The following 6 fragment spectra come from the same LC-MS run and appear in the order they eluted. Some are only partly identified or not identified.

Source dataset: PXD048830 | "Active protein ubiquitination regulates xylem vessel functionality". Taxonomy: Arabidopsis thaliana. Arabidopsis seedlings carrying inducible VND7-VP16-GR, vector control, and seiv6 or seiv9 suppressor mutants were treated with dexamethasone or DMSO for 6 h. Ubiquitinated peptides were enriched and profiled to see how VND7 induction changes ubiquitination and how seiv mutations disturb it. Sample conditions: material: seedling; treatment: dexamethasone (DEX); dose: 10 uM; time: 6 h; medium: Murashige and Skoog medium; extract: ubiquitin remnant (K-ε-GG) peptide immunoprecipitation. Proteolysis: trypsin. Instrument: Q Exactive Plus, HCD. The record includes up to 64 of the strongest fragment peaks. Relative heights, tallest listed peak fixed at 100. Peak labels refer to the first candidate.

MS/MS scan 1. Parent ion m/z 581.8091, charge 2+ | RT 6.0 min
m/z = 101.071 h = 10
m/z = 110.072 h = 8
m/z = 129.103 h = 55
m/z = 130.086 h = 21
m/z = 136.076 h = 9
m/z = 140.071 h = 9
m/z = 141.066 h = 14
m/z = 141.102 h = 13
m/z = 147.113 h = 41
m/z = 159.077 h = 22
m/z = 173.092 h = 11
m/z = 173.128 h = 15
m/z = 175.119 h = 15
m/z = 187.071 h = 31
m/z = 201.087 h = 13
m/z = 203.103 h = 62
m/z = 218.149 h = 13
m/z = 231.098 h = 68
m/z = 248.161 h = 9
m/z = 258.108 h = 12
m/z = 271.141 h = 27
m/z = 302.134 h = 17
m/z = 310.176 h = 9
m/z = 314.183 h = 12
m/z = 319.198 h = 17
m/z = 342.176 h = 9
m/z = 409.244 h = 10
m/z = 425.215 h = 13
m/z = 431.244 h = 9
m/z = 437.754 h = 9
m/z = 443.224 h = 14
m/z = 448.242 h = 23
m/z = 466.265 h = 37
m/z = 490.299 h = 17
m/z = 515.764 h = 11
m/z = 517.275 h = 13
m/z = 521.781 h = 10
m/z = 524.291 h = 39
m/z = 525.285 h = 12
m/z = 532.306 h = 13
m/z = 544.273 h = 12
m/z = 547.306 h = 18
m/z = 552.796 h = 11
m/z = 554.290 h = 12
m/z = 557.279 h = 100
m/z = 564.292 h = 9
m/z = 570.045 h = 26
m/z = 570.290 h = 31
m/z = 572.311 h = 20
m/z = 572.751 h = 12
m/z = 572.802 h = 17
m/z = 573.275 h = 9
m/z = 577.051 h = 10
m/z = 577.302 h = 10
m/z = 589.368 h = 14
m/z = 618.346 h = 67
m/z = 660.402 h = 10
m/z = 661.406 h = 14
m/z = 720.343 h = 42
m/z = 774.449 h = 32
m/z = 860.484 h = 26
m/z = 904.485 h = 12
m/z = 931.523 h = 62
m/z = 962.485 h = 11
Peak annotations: 147.11 is y1 | 218.15 is y2 | 319.20 is y3 | 448.24 is y4 | 547.31 is y5 | 618.35 is y6 | 860.48 is y7 | 931.52 is y8 | 466.27 is y8++ | 231.10 is b2 | 302.13 is b3 | 544.27 is b4 | 129.10 is y1-H2O | 130.09 is y1-NH3 | 521.78 is y9-H2O++ | 203.10 is a2 | 572.80 is parent-NH3++ | 425.22 is internal EAK[GG]-H2O | 443.22 is internal EAK[GG]
Peptide: TEAK[GG]AVETAK via the M+1 peak 99%
Elemental formula: C48H84N14O19
Backbone bonds with an ion: 8 of 9
Observed mass: 1161.604 Da (M+1 peak)

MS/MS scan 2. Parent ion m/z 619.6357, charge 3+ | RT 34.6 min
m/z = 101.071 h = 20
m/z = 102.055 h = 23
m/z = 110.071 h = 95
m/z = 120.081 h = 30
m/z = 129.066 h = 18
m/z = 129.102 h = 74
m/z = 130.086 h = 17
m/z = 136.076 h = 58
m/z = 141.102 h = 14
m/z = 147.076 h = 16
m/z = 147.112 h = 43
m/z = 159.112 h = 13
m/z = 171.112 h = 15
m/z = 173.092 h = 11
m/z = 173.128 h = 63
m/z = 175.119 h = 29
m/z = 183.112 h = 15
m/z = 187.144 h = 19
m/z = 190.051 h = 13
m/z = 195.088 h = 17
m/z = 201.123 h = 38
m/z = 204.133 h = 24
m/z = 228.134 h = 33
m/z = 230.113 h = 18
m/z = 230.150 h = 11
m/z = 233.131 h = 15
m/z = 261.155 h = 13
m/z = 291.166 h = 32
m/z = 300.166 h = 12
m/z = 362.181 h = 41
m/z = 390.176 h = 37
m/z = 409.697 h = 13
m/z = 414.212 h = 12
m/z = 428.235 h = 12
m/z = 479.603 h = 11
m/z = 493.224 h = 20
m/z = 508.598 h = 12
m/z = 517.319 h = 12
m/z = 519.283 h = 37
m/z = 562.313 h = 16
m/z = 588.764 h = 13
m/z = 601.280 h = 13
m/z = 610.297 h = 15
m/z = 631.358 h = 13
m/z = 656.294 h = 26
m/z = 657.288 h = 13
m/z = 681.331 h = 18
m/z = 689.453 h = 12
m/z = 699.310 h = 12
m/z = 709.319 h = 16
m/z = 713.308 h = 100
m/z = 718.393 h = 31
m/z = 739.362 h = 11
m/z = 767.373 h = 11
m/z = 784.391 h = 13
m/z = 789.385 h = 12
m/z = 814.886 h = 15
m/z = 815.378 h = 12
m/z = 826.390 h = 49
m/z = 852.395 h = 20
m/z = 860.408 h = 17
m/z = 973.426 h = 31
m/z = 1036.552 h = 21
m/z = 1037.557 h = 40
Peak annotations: 147.11 is y1 | 204.13 is y2 | 291.17 is y3 | 493.22 is y5 | 656.29 is y6 | 713.31 is y7 | 826.39 is y8 | 973.43 is y9 | 814.89 is y14++ | 228.13 is b2 | 784.39 is b6 | 129.10 is y1-H2O | 130.09 is y1-NH3 | 195.09 is y4-NH3++ | 767.37 is b6-NH3 | 101.07 is immonium Q | 102.06 is immonium E | 136.08 is immonium Y
Peptide: INGK[GG]QEVM[Oxidation]IGYSDSGK via the M+1 peak 99%
Elemental formula: C77H126N22O29S
Backbone bonds with an ion: 10 of 15
Observed mass: 1855.885 Da (M+1 peak)

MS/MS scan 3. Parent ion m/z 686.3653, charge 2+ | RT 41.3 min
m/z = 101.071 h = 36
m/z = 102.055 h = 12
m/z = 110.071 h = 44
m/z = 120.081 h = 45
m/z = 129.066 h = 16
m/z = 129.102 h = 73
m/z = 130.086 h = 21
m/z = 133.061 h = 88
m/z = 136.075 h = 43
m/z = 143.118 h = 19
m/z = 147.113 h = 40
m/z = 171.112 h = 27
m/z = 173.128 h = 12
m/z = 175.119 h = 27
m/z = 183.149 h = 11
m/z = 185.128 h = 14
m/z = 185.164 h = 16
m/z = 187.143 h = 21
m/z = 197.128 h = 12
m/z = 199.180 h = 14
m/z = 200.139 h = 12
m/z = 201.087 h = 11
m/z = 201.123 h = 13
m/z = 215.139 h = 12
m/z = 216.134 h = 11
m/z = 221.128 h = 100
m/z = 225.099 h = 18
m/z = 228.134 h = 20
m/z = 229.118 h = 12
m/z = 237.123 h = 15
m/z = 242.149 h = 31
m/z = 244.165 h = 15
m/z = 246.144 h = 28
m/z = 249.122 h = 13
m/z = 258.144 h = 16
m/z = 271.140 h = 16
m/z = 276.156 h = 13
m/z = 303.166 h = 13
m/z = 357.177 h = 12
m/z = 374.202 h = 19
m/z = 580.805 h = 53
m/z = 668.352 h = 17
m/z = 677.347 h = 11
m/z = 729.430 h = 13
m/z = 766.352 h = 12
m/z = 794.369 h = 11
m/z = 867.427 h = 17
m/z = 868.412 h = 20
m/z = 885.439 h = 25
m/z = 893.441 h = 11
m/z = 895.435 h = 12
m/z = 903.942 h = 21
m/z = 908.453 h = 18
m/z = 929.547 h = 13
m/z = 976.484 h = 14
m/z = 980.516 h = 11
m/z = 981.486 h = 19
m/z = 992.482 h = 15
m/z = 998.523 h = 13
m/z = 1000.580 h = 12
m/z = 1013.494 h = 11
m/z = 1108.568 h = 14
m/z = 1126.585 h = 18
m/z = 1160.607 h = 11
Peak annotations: 133.06 is y1 | 246.14 is y2 | 303.17 is y3 | 374.20 is y4 | 885.44 is b8 | 998.52 is b9 | 1126.59 is b11 | 228.13 is y2-H2O | 229.12 is y2-NH3 | 357.18 is y4-NH3 | 867.43 is b8-H2O | 868.41 is b8-NH3 | 980.52 is b9-H2O | 1108.57 is b11-H2O | 101.07 is a1 | 242.15 is internal IAG
Peptide: QATK[GG]DAGVIAGLN 90%
Elemental formula: C57H98N18O21
Backbone bonds with an ion: 5 of 12
Observed mass: 1370.716 Da

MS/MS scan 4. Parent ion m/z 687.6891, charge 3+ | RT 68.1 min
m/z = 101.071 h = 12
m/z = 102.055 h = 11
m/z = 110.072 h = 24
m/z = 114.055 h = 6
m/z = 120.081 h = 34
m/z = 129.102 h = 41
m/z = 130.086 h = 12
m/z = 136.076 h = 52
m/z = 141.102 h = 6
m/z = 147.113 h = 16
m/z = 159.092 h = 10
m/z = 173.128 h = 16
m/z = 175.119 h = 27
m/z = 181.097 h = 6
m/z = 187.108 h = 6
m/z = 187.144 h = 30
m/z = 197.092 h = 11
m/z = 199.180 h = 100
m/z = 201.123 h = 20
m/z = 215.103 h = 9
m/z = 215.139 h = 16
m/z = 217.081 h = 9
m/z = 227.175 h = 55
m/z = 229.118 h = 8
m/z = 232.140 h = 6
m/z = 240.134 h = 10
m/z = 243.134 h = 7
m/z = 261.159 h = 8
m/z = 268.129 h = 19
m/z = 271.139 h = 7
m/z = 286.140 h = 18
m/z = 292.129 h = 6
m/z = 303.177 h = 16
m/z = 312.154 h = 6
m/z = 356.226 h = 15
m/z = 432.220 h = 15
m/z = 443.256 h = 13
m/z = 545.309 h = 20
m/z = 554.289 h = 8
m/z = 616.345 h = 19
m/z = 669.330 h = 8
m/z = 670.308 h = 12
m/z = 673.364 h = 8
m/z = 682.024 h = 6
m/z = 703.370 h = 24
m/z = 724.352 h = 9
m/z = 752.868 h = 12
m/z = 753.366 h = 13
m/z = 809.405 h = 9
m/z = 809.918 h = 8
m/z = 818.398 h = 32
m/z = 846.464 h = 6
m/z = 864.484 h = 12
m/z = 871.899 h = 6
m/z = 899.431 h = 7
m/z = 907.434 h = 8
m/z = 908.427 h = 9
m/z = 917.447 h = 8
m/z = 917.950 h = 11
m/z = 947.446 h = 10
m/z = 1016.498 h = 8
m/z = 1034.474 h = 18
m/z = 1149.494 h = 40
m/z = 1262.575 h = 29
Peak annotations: 175.12 is y1 | 303.18 is y2 | 432.22 is y3 | 545.31 is y4 | 616.35 is y5 | 703.37 is y6 | 818.40 is y7 | 947.45 is y8 | 1034.47 is y9 | 1149.49 is y10 | 1262.58 is y11 | 752.87 is y12++ | 809.41 is y13++ | 917.45 is y15++ | 227.18 is b2 | 443.26 is b4 | 908.43 is y15-H2O++ | 199.18 is a2 | 173.13 is internal SL-CO | 201.12 is internal SL | 215.14 is internal LE-CO | 217.08 is internal ES | 229.12 is internal LD | 243.13 is internal LE | 356.23 is internal LK[GG] | 101.07 is immonium Q | 102.06 is immonium E | 753.37 is y12++ isotope | 917.95 is y15++ isotope
Peptide: LLESLK[GG]LDSEDSALEQR via the M+1 peak 99%
Elemental formula: C86H146N24O34
Backbone bonds with an ion: 14 of 16
Observed mass: 2060.045 Da (M+1 peak)

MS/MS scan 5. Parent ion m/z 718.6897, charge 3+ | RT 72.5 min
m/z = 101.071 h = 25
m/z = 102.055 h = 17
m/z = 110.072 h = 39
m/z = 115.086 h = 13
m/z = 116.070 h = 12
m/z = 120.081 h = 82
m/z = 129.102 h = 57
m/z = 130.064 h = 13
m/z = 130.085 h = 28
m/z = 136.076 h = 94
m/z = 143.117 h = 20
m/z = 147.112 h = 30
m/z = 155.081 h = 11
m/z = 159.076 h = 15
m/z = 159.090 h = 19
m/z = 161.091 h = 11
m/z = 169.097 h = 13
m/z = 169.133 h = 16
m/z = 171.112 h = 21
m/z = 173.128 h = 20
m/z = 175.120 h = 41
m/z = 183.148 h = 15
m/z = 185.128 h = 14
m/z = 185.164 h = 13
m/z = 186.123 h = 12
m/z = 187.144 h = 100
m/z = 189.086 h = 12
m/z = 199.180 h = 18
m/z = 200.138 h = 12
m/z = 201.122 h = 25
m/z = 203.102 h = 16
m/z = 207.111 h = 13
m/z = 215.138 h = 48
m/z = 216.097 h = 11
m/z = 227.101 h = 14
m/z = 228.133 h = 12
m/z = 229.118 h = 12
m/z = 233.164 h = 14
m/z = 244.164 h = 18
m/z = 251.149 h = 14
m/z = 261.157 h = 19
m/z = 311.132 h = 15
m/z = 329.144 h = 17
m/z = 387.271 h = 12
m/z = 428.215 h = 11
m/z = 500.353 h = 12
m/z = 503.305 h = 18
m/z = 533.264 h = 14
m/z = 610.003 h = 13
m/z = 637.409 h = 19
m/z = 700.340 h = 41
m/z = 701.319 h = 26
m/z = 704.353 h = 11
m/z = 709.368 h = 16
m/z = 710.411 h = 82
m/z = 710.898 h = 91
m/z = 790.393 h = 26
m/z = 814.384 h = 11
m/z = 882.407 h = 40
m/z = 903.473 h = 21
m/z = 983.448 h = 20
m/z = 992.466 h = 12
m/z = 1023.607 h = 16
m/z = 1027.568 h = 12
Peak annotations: 175.12 is y1 | 533.26 is y5 | 882.41 is y7 | 983.45 is y8 | 203.10 is b2 | 102.06 is immonium E | 136.08 is immonium Y | 159.09 is immonium W
Peptide: TTGLGAGK[GG]AADLTYWESAAR via the M+1 peak 60%
Observed mass: 2153.047 Da (M+1 peak)

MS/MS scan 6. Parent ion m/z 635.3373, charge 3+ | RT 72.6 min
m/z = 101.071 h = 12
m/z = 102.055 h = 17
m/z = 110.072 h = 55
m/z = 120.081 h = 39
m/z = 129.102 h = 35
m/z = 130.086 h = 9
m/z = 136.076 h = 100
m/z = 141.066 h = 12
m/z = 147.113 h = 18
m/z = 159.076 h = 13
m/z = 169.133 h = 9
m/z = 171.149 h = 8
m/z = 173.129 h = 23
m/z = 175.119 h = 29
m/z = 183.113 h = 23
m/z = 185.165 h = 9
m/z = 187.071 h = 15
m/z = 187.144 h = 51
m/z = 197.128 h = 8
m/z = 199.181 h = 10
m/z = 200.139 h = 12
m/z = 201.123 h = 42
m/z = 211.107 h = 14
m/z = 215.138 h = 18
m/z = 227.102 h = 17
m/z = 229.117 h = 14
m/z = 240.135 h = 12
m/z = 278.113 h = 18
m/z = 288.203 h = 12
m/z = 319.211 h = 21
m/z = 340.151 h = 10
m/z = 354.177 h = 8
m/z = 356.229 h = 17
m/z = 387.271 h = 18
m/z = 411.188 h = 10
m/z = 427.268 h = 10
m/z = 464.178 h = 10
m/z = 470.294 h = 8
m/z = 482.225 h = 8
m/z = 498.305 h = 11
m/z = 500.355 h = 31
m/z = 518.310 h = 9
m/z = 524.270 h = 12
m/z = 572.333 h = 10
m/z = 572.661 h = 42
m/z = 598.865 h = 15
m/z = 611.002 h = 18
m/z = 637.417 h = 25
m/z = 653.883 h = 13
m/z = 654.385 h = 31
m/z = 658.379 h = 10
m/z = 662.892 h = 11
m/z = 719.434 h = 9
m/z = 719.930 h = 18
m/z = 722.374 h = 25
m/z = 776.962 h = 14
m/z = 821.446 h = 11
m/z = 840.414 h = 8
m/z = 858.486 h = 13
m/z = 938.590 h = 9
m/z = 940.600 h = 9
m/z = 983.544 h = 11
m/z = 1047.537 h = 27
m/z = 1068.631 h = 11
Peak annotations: 147.11 is y1 | 722.37 is y6 | 821.45 is y7 | 1047.54 is y9 | 524.27 is y9++ | 229.12 is b2 | 129.10 is y1-H2O | 130.09 is y1-NH3 | 658.38 is y6-CH4SO | 983.54 is y9-CH4SO | 211.11 is b2-H2O | 340.15 is b3-H2O | 411.19 is b4-H2O | 482.23 is b5-H2O | 102.06 is a1 | 201.12 is a2
Peptide: EVEAAK[GG]LPEVSLDM[Oxidation]LK via the M+2 peak 90%
Elemental formula: C82H140N20O29S
Backbone bonds with an ion: 5 of 15
Observed mass: 1902.990 Da (M+2 peak)